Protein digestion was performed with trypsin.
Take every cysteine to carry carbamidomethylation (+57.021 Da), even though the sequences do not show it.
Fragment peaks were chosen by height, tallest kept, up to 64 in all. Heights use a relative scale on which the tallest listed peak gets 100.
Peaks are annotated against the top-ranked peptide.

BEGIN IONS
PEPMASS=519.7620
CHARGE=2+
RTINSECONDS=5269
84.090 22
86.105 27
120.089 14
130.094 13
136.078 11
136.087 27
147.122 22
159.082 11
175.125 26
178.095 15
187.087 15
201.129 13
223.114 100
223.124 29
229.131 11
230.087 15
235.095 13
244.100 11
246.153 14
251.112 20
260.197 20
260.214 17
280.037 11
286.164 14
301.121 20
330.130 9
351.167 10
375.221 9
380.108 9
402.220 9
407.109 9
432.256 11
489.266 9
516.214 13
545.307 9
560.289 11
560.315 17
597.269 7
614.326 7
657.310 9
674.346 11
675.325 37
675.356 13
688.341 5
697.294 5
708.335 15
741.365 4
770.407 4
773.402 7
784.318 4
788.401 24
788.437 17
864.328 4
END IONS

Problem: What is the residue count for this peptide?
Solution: 10 residues long.

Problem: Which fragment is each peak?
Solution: 260.197 y2 +LK, 375.221 y3 +D, 489.266 y5 +GG, 560.289 y6 +A, 675.325 y7 +D, 788.401 y8 +L, 657.310 y7-H2O, 770.407 y8-H2O, 136.078 imm Y

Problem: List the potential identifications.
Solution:
- SYLDAGGDLK (confidence 99%)

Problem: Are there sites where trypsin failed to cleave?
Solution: Count: 0.

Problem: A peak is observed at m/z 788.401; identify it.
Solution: The signal at m/z 788.401 is annotated y8: the last 8 residues (LDAGGDLK), charge 1+.

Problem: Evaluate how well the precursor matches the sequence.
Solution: Calc. m/z 519.7587, error +6.3 ppm.